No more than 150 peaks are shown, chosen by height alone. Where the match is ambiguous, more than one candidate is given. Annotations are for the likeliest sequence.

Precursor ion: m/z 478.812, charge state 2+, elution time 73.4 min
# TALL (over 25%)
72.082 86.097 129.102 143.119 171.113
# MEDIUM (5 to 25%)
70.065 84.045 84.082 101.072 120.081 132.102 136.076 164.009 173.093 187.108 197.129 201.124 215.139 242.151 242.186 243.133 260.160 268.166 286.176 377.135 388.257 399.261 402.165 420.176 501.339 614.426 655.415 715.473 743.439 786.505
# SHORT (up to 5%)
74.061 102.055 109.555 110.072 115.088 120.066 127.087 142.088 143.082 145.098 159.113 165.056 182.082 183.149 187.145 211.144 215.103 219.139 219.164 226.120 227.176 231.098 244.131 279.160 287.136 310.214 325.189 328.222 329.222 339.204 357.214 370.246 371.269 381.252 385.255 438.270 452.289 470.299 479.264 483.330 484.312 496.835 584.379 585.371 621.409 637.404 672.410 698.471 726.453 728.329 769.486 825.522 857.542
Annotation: 132.10 y1, 260.16 y2, 388.26 y3, 501.34 y4, 614.43 y5, 715.47 y6, 786.51 y7, 857.54 y8, 171.11 b2, 242.15 b3, 825.52 b8, 243.13 y2-NH3, 370.25 y3-H2O, 483.33 y4-H2O, 484.31 y4-NH3, 769.49 y7-NH3, 325.19 b4-H2O, 438.27 b5-H2O, 143.12 a2, 470.30 parent-NH3++, 115.09 int. AA-CO, 143.08 int. AA, 145.10 int. AT-CO, 173.09 int. AT, 187.15 int. TL-CO, 197.13 int. TL-H2O, 215.14 int. TL, 226.12 int. AAT-H2O, 227.18 int. LL, 242.19 int. LK, 244.13 int. AAT, 268.17 int. ATL-H2O, 286.18 int. ATL, 310.21 int. TLL-H2O, 328.22 int. TLL, 357.21 int. AATL, 399.26 int. ATLL, 72.08 imm V, 74.06 imm T, 84.05 imm Q-NH3, 84.08 imm K-NH3, 86.10 imm L/I, 101.07 imm Q
Call: VAATLLKQL, 99%
Modified residues: none
Elemental formula: C44H81N11O12
Theoretical neutral mass: 955.6066 Da
Explained intensity: 69%
Order not shown by the fragments: none

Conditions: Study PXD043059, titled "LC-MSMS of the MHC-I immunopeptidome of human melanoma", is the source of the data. Sampled organism(s): Homo sapiens. Recorded for this sample: extract: MHC class I immunoprecipitated peptides. Undigested sample; no protease applied. Spectra were acquired on orbitrap.